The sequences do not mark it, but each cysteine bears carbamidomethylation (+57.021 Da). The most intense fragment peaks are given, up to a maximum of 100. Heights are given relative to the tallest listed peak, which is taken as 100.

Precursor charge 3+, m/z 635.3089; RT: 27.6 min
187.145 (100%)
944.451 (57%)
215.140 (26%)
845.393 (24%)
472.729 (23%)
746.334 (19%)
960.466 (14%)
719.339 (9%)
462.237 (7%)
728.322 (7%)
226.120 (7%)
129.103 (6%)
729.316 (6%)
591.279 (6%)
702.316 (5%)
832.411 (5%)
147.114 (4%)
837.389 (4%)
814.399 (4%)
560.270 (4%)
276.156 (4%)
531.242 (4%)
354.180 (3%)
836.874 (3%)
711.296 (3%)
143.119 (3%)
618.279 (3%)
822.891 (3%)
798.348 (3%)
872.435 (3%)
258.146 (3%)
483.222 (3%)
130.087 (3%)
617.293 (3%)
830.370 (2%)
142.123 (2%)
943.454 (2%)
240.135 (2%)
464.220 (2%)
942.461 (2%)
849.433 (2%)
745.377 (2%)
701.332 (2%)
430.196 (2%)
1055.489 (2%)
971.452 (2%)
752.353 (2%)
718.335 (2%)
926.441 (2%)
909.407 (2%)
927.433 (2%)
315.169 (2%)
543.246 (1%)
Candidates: {"TIGEKDTSQPQQEWEK": 0.99}
Cleavages seen: 9 of 15; Protein's organism: Homo sapiens; Residues the ladder does not order: T1-I2, G3-T7, P10-Q11
Annotation: 129.103 is y1-H2O; 130.087 is y1-NH3; 147.114 is y1; 187.145 is a2; 215.140 is b2; 226.120 is int(QP); 258.146 is y2-H2O; 276.156 is y2; 315.169 is int(GEK); 354.180 is int(QPQ); 430.196 is int(GEKD); 462.237 is y3; 464.220 is y7-NH3++; 472.729 is y7++; 483.222 is int(PQQE); 591.279 is y4; 701.332 is y5-H2O; 702.316 is y5-NH3; 719.339 is y5; 745.377 is b7; 798.348 is int(PQQEWE); 814.399 is b8-H2O; 830.370 is y6-NH3; 832.411 is b8; 836.874 is y14-NH3++; 845.393 is y14++; 926.441 is y7-H2O; 927.433 is y7-NH3; 942.461 is b9-H2O; 944.451 is y7; 960.466 is b9; 1055.489 is y8-NH3

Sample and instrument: The sample was sourced from Homo sapiens. Which fragmentation method? HCD.